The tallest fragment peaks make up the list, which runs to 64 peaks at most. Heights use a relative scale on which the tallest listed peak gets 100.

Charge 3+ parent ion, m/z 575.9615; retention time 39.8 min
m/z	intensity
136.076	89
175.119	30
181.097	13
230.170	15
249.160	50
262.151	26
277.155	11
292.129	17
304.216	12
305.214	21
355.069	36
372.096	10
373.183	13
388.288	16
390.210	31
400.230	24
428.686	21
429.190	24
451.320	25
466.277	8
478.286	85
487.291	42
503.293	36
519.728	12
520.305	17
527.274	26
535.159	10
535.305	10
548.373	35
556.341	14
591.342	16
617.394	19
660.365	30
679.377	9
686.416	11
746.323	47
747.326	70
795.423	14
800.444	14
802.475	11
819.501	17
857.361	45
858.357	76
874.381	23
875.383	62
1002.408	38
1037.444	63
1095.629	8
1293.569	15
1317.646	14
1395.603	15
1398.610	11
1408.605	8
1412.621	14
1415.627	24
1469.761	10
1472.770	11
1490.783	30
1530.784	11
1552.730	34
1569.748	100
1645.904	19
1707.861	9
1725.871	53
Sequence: (tmtpro)-TEY(ph)EPDRK(tmtpro) (prob. 90%)
PTMs: a TMTpro tag on the N-terminus, phosphorylation on Y3 and a TMTpro tag on K8; Matched intensity: 14%; Source protein: Neuronal vesicle trafficking-associated protein 1 (Nsg1, Q62092); Species: Mus musculus; Precursor neutral mass: 1724.863 Da; Residues whose order the peaks leave open: T1-E2, Y3-E4, P5-D6
Fragment ions:
136.076  immonium Y
1725.871  precursor
451.320  y1
305.214  whole tag
819.501  y4
304.216  y2^2
802.475  y4-NH3
535.305  b2

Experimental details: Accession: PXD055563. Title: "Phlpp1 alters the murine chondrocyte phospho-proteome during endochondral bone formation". In terms of species, the sample is from Mus musculus. Recorded for this sample: material: chondrocytes; extract: phosphopeptide enriched (Fe-NTA); fraction: 10. Digestion enzyme: trypsin. Mass spectrometer: Orbitrap Fusion Lumos.